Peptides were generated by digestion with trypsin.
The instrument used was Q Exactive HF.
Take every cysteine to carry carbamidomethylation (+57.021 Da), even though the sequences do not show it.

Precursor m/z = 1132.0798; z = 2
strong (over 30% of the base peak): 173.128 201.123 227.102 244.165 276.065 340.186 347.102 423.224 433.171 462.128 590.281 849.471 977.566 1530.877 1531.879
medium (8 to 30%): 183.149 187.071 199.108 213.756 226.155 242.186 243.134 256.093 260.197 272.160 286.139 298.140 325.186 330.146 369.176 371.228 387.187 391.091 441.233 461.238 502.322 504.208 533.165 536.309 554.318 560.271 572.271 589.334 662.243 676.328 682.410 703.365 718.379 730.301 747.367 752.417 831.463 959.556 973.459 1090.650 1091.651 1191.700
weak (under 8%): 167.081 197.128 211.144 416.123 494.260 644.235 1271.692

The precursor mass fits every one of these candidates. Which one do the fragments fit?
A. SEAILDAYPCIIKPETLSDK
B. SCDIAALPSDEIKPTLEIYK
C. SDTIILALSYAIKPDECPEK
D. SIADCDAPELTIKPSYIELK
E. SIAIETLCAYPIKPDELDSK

Chosen: D (SIADCDAPELTIKPSYIELK). A count of matched b and y ions gives 0 for A, 1 for B, 0 for C, 12 for D and 2 for E.

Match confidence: confident
Fragment annotation:
173.128 a(2)
201.123 b(2)
242.186 y(2)-H2O
244.165 a(3)
260.197 y(2)
272.160 b(3)
298.140 internal-APE
340.186 internal-PEL
347.102 internal-ADC
369.176 b(4)-H2O
371.228 y(3)-H2O
387.187 b(4)
391.091 internal-DCD
441.233 internal-PELT
461.238 internal-PSYI
462.128 internal-ADCD
502.322 y(4)
554.318 internal-PELTI
590.281 internal-PSYIE
644.235 b(6)-H2O
662.243 b(6)
682.410 internal-PELTIK
703.365 internal-PSYIEL
747.367 b(14)-H2O^2
752.417 y(6)
831.463 y(7)-H2O
849.471 y(7)
959.556 y(8)-H2O
977.566 y(8)
1090.650 y(9)
1091.651 y(9) 13C
1191.700 y(10)
1530.877 y(13)
1531.879 y(13) 13C